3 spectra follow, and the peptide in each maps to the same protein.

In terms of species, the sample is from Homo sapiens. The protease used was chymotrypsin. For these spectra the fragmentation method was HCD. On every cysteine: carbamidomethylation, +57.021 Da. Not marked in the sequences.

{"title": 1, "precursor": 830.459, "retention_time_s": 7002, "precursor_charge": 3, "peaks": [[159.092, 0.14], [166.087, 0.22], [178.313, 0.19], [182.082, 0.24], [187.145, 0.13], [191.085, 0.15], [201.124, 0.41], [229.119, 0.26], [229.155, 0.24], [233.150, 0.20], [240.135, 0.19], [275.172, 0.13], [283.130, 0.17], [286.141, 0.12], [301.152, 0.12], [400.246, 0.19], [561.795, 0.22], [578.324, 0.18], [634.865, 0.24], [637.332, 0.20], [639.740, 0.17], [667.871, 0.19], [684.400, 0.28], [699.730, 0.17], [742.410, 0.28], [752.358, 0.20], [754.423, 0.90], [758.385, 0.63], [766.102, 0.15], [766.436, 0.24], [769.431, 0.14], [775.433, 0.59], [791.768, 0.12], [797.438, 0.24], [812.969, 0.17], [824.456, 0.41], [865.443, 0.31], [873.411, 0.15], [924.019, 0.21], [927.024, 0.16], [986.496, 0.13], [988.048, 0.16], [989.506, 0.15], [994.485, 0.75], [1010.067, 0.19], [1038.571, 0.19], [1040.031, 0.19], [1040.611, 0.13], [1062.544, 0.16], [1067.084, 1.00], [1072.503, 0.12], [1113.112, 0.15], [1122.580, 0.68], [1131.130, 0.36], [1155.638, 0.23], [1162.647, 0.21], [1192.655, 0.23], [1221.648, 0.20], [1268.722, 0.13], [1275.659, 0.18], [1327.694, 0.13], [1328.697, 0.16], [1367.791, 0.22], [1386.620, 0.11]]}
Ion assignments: 166.09 [y1+]; 637.33 [y5+]; 752.36 [y6+]; 865.44 [y7+]; 994.49 [y8+]; 1122.58 [y9+]; 561.80 [y9++]; 1221.65 [y10+]; 667.87 [y11++]; 924.02 [y16++]; 988.05 [y17++]; 1038.57 [y18++]; 1067.08 [y19++]; 1131.13 [y20++]; 754.42 [y20+++]; 797.44 [y21+++]; 229.12 [b2+]; 1040.61 [b10+]; 1155.64 [b11+]; 578.32 [b11++]; 1268.72 [b12+]; 634.87 [b12++]; 1367.79 [b13+]; 684.40 [b13++]; 812.97 [b15++]; 927.02 [b17++]; 1113.11 [b20++]; 1162.65 [b21++]; 201.12 [a2+]; 824.46 [prec-H2O+++]
Best match: VEKGTQGKIVDLVKELDRDTVF (99%)

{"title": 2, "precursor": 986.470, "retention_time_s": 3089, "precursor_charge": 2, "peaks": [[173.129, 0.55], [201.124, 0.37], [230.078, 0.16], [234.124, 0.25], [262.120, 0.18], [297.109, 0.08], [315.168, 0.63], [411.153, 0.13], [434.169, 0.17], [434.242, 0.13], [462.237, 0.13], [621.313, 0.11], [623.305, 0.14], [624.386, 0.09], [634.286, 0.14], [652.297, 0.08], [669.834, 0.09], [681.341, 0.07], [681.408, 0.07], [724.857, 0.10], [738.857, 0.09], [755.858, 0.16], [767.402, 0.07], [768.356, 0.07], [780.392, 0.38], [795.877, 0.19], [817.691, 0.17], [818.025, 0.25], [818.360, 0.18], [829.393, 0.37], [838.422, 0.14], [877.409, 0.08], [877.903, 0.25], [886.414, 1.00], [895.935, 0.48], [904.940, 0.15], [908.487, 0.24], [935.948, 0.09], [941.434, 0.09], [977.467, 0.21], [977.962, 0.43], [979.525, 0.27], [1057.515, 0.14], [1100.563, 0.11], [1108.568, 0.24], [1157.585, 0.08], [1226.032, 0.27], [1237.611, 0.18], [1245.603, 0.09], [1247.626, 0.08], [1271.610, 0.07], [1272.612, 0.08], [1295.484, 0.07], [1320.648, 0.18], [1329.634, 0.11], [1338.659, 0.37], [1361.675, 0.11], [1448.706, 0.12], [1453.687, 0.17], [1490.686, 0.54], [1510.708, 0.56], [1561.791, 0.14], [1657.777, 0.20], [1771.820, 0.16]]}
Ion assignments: 297.11 [y2+]; 411.15 [y3+]; 652.30 [y5+]; 780.39 [y6+]; 908.49 [y7+]; 979.53 [y8+]; 1108.57 [y9+]; 1237.61 [y10+]; 1338.66 [y11+]; 669.83 [y11++]; 1453.69 [y12+]; 1510.71 [y13+]; 755.86 [y13++]; 1657.78 [y14+]; 829.39 [y14++]; 1771.82 [y15+]; 886.41 [y15++]; 935.95 [y16++]; 201.12 [b2+]; 315.17 [b3+]; 462.24 [b4+]; 634.29 [b6+]; 1320.65 [b12+]; 1448.71 [b13+]; 724.86 [b13++]; 1561.79 [b14+]; 838.42 [b15++]; 895.94 [b16++]; 877.41 [y15-H2O++]; 877.90 [y15-NH3++]; 173.13 [a2+]; 434.24 [a4+]; 977.47 [prec-H2O++]; 977.96 [prec-NH3++]; 230.08 [internal-ND]; 234.12 [internal-NF-CO]; 262.12 [internal-NF]; 434.17 [internal-NFGD]
Best match: TVNFGDTEEAKKQINDY (99%)

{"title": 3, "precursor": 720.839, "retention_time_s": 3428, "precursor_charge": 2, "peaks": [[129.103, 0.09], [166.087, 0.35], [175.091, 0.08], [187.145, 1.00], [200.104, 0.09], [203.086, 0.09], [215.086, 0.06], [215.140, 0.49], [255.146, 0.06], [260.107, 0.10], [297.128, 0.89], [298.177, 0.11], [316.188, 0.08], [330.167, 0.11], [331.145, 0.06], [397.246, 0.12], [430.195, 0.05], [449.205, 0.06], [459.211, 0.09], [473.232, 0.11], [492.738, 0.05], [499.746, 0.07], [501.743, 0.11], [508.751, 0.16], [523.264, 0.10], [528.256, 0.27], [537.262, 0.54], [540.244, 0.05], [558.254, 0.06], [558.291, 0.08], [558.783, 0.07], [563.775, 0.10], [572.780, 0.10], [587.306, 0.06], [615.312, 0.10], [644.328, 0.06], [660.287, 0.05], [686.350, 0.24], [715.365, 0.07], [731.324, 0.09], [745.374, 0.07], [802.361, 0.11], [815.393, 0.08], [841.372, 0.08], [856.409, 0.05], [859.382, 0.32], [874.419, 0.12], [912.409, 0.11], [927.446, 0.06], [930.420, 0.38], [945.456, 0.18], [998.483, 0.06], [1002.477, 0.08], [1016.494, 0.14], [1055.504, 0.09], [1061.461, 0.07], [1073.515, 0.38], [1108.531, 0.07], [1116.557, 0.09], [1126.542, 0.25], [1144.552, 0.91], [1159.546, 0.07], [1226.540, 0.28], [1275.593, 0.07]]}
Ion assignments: 166.09 [y1+]; 297.13 [y2+]; 1226.54 [y12+]; 215.14 [b2+]; 330.17 [b3+]; 459.21 [b4+]; 587.31 [b5+]; 644.33 [b6+]; 745.37 [b7+]; 874.42 [b8+]; 945.46 [b9+]; 473.23 [b9++]; 1016.49 [b10+]; 508.75 [b10++]; 1073.52 [b11+]; 537.26 [b11++]; 1144.55 [b12+]; 572.78 [b12++]; 1275.59 [b13+]; 856.41 [b8-H2O+]; 927.45 [b9-H2O+]; 998.48 [b10-H2O+]; 499.75 [b10-H2O++]; 1055.50 [b11-H2O+]; 528.26 [b11-H2O++]; 1126.54 [b12-H2O+]; 563.78 [b12-H2O++]; 187.15 [a2+]; 1116.56 [a12+]; 175.09 [internal-AM-CO]; 200.10 [internal-AAG]; 203.09 [internal-AM]; 260.11 [internal-GAM]; 331.15 [internal-AGAM]; 430.20 [internal-DEKG]
Best match: TIDEKGTEAAGAMF (99%)

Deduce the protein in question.
Alpha-1-antitrypsin (SERPINA1, P01009).

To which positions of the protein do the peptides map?
TVNFGDTEEAKKQINDY (168-184), VEKGTQGKIVDLVKELDRDTVF (185-206), TIDEKGTEAAGAMF (363-376).

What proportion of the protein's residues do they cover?
53 of 418 residues, which is 13%.